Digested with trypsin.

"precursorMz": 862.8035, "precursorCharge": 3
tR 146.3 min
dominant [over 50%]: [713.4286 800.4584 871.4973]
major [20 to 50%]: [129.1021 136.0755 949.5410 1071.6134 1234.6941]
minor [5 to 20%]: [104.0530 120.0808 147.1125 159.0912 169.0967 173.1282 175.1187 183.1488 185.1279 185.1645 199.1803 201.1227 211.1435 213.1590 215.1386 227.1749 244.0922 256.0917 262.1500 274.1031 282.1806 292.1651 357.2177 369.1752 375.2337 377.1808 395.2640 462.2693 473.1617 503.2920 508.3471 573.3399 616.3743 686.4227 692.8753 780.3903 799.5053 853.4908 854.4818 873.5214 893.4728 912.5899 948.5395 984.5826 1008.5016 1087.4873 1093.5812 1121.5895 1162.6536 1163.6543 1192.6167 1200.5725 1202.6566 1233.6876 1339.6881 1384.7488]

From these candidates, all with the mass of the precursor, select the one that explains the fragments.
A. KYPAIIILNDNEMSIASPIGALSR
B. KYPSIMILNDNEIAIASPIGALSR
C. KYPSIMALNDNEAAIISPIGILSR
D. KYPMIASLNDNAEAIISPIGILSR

Chosen: A (KYPAIIILNDNEMSIASPIGALSR). For the b and y ions, the match counts are 19 for A, 11 for B, 4 for C and 4 for D.

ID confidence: secure, 99%
Marked peaks: 104.0530 immonium M, 136.0755 immonium Y, 169.0967 internal PA, 173.1282 internal SI-CO, 175.1187 y1, 183.1488 internal PI-CO, 185.1279 internal AI, 199.1803 internal II-CO, 201.1227 internal SI, 211.1435 internal PI, 227.1749 internal II, 244.0922 internal NE, 262.1500 y2, 282.1806 internal PAI, 292.1651 b2, 357.2177 y7++, 375.2337 y3, 395.2640 internal PAII, 473.1617 internal NDNE, 503.2920 y5, 508.3471 internal PAIII, 573.3399 b5, 616.3743 y6, 686.4227 b6, 692.8753 b12++, 713.4286 y7, 799.5053 b7, 800.4584 y8, 853.4908 y9-H2O, 871.4973 y9, 912.5899 b8, 984.5826 y10, 1071.6134 y11, 1202.6566 y12, 1384.7488 b12